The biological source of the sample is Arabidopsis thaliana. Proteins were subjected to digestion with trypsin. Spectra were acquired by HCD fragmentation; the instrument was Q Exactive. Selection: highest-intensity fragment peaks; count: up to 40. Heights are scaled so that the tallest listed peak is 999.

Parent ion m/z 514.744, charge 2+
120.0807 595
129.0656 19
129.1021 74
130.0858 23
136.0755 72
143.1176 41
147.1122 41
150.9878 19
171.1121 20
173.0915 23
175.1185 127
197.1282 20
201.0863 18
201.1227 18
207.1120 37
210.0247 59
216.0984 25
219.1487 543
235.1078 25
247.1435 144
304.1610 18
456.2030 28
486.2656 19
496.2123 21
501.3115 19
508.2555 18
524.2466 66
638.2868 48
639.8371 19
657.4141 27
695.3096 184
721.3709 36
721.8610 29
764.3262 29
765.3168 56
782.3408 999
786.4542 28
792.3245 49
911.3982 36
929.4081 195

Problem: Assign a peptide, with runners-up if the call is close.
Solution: VFSGNGYER
P(correct): 99%

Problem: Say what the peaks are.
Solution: 120.0807 -> Imm-F, 136.0755 -> Imm-Y, 175.1185 -> y1, 207.1120 -> internal FS-CO, 219.1487 -> a2, 235.1078 -> internal FS, 247.1435 -> b2, 304.1610 -> y2, 456.2030 -> y8-H2O^2, 524.2466 -> y4, 638.2868 -> y5, 695.3096 -> y6, 764.3262 -> y7-H2O, 765.3168 -> y7-NH3, 782.3408 -> y7, 911.3982 -> y8-H2O, 929.4081 -> y8

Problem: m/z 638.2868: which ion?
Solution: m/z 638.2868 = y5; the last 5 residues (NGYER), charge 1+.